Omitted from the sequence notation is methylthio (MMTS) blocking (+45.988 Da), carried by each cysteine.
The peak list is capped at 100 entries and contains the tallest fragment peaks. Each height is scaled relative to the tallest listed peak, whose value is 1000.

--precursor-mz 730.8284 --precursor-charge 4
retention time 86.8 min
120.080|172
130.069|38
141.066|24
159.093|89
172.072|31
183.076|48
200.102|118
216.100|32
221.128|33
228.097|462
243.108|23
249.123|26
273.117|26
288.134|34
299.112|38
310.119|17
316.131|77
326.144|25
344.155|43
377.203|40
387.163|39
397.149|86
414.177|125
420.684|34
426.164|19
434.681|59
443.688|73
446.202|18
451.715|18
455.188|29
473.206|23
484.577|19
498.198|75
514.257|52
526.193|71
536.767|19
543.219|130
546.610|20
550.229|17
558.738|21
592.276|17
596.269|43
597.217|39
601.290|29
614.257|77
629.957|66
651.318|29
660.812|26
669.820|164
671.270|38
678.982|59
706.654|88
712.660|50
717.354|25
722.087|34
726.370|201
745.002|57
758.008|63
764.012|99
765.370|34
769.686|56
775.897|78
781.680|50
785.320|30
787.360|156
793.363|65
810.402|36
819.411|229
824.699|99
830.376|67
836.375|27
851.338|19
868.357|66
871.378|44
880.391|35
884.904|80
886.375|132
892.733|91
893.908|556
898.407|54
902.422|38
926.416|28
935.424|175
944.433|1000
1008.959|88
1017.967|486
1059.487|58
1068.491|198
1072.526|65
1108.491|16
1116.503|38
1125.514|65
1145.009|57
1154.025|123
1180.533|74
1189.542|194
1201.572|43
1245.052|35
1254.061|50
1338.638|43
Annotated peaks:
ion	m/z
y3 +TEK	377.20
y4 +H	514.26
y5 +H	651.32
y6 +N	765.37
y7 +H	902.42
y7^2+	451.72
y9 +GL	1072.53
y9^2+	536.77
y10 +E	1201.57
y10^2+	601.29
y11 +H	1338.64
y11^2+	669.82
y12^3+ +L	484.58
y13^2+ +V	775.90
y14^2+ +S	819.41
y14^3+	546.61
y15^2+ +C	893.91
y15^3+	596.27
y16^2+ +T	944.43
y16^3+	629.96
y17^2+ +F	1017.97
y17^3+	678.98
y18^2+ +T	1068.49
y18^3+	712.66
y19^2+ +N	1125.51
y20^2+ +G	1154.03
y20^3+	769.69
y21^2+ +A	1189.54
y21^3+	793.36
y22^2+ +E	1254.06
y22^3+	836.38
y23^3+ +W	898.41
b2 +(+26)-SN	228.10
b3 +W	414.18
b4 +E	543.22
b5 +A	614.26
b7 +GN	785.32
b8 +T	886.38
y2-NH3^2+	130.07
y4-NH3^2+	249.12
y11-H2O^2+	660.81
y12-H2O^2+	717.35
y14-H2O^2+	810.40
y15-H2O^2+	884.90
y16-H2O^2+	935.42
y17-H2O^2+	1008.96
y18-H2O^2+	1059.49
y19-H2O^2+	1116.50
y20-H2O^2+	1145.01
y21-H2O^2+	1180.53
y22-H2O^2+	1245.05
b3-NH3	397.15
b4-NH3	526.19
b8-H2O	868.36
a2	200.10
internal GN	172.07
internal NT	216.10
internal AGN	243.11
internal GNT	273.12
internal WE-CO	288.13
internal WE	316.13
internal AGNT	344.16
internal WEA	387.16
immonium F	120.08
immonium W	159.09
Peptide: (+26)-SNWEAGNTFTCSVLHEGLHNHHTEK (fairly high, 85%)
PTMs: an acetaldehyde adduct on the N-terminus; Share of listed intensity explained: 79%; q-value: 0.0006; Neutral mass: 2919.284 Da; Residues the ladder does not order: S1-N2, G17-L18, T23-K25

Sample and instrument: The proteins underwent trypsin digestion. The instrument used was LTQ Orbitrap Elite.